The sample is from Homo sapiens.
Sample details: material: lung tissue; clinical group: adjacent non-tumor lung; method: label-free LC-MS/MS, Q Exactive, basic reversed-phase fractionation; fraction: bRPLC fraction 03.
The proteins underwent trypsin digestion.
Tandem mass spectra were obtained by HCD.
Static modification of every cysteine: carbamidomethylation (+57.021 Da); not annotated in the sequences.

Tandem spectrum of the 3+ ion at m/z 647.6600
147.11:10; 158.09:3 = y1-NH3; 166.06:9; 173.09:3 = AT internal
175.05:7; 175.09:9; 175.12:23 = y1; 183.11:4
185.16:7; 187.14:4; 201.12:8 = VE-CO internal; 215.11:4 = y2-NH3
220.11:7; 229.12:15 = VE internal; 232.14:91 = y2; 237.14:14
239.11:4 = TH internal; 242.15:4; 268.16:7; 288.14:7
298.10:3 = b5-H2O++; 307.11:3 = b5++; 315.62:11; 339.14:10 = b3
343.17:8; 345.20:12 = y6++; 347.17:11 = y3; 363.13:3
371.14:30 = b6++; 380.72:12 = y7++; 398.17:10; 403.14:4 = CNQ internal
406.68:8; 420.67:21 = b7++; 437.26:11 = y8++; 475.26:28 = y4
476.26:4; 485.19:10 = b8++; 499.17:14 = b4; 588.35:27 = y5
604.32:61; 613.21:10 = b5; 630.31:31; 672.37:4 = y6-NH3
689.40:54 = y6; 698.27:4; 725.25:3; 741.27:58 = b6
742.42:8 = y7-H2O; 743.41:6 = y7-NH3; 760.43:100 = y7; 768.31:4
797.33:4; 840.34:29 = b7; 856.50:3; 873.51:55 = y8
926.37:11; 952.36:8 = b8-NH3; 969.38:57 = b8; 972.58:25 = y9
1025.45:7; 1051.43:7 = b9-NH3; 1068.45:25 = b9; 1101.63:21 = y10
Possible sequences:
  (+43.01)-GTHCNQVEVIATLKDGR: near certain, 99%
PTMs: carbamylation on the N-terminus; Explained intensity: 76%; Bond coverage: 14 of 16; From protein: Platelet basic protein (PPBP, P02775); Organism: Homo sapiens; Observed mass: 1939.958 Da; Order taken from the database: G1-H3